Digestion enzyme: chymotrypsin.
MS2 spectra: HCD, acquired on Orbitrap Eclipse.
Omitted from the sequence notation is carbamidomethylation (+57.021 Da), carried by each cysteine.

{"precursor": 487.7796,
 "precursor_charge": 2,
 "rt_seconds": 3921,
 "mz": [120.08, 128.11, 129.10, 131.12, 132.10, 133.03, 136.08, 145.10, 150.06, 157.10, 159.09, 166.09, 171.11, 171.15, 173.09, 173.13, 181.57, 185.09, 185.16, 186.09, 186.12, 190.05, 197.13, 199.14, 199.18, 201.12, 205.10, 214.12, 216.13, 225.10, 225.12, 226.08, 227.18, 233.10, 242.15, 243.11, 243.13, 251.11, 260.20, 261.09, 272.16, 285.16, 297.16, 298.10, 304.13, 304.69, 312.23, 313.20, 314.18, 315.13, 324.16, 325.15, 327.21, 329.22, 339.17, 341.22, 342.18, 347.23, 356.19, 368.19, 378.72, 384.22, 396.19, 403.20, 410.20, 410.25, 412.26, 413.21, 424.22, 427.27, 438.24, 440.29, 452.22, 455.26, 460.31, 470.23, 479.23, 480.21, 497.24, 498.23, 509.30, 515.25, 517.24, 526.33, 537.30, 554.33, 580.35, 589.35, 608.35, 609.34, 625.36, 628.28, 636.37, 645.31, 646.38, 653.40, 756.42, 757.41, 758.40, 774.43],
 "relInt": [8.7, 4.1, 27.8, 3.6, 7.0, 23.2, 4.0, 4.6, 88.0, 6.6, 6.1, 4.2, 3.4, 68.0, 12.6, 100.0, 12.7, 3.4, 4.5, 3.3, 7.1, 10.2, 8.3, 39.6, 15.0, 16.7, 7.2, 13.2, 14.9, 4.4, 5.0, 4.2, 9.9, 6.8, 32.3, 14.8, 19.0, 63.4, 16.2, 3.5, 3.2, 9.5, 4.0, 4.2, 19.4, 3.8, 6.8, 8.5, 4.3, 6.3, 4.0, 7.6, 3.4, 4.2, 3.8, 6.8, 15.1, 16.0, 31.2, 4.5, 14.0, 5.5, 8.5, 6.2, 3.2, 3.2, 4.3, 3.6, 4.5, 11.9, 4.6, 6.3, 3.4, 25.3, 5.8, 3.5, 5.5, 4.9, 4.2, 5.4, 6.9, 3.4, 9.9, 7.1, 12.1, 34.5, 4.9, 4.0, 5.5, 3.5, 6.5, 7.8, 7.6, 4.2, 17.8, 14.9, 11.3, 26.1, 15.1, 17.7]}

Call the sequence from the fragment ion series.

Precursor m/z 487.7796 at 2+ works out to 973.545 Da neutral mass.

y series, C-terminal end first, starting from the mass of water plus a proton (19.018):
y1 132.10: +113.08 = L/I
y2 260.20: +128.10 = K
y3 347.23: +87.03 = S
y4 460.31: +113.08 = L/I
y5 589.35: +129.04 = E
y6 646.38: +57.03 = G
y7 774.43: +128.05 = Q
Remainder from the last y ion to MH+: 200.12 = a gap (could be L/I + S, or T + V, in either order)

Beginning at a proton (1.007), read the b ions from the N-terminus:
b2 201.12: +200.11 = a gap (could be L/I + S, or T + V, in either order)
b(n) 515.25: +314.13 = a gap (could be Q + W, in either order)

Combined: [200.11]QGELSKL. These steps give only the mass of each gap. Mass does not tell L from I, so L stands for either.

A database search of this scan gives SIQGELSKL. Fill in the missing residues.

- SI: calculated 200.116, observed 200.11
Calculated mass 973.544 Da; observed 973.545 Da.

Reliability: 0.99
Assignments: y1 = 132.10 | a2 = 173.13 | b2 = 201.12 | y2 = 260.20 | int. QGE = 315.13 | y3-H2O = 329.22 | y3 = 347.23 | b4-H2O = 368.19 | y7-H2O 2+ = 378.72 | y4 = 460.31 | b5-H2O = 497.24 | b5 = 515.25 | y5 = 589.35 | y6 = 646.38 | y7-H2O = 756.42 | y7-NH3 = 757.41 | y7 = 774.43